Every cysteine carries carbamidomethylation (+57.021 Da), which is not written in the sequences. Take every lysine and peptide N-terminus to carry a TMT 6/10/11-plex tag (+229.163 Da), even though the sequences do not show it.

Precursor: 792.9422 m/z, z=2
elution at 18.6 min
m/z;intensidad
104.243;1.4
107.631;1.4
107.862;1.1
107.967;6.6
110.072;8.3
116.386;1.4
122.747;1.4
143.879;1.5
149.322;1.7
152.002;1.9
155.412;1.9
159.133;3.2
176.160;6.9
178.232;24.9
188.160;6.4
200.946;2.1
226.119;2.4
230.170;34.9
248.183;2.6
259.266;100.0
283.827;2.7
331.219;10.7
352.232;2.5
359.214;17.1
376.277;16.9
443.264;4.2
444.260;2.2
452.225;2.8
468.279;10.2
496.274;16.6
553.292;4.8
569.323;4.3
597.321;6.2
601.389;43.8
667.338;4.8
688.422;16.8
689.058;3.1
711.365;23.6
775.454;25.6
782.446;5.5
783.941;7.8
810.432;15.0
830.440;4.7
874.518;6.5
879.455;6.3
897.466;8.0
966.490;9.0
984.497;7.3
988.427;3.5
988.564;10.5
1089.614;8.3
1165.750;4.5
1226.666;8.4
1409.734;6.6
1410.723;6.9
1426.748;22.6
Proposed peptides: {"EHTNVSSPQK": "firm"}
Chemical formula: C62[13C]8H115N17[15N]2O22
Calculated mass: 1583.8673 Da
Precursor mass error: +1.6 ppm
Bonds covered: 8 of 9
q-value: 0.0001
Protein match: Small ribosomal subunit protein uS12 (rpsL, P21472)
Residues: 34-43
Species: Bacillus subtilis
Precursor neutral mass: 1583.870 Da
Order taken from the database: P8-Q9
Marked peaks:
- y1, 376.28
- y3, 601.39
- y4, 688.42
- y5, 775.45
- y6, 874.52
- y7, 988.56
- y8, 1089.61
- y9, 1226.67
- b1, 359.21
- b2, 496.27
- b3, 597.32
- b4, 711.37
- b5, 810.43
- b6, 897.47
- b7, 984.50
- b6-18, 879.46
- b7-18, 966.49
- a1, 331.22
- a2, 468.28
- a3, 569.32
- precursor-18^2, 783.94
- internal-PQ, 226.12
- internal-HTNV, 452.23
- immonium H, 110.07
- intact tag, 230.17

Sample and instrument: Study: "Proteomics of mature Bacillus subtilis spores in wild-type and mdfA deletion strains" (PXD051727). Source organism: Bacillus subtilis PY79. Conditions of this sample: strain: PY79; material: mature spores; extract: high pH reversed-phase peptide fraction; fraction: 3. Digestion of the proteins employed trypsin. Spectrometer: Orbitrap Fusion.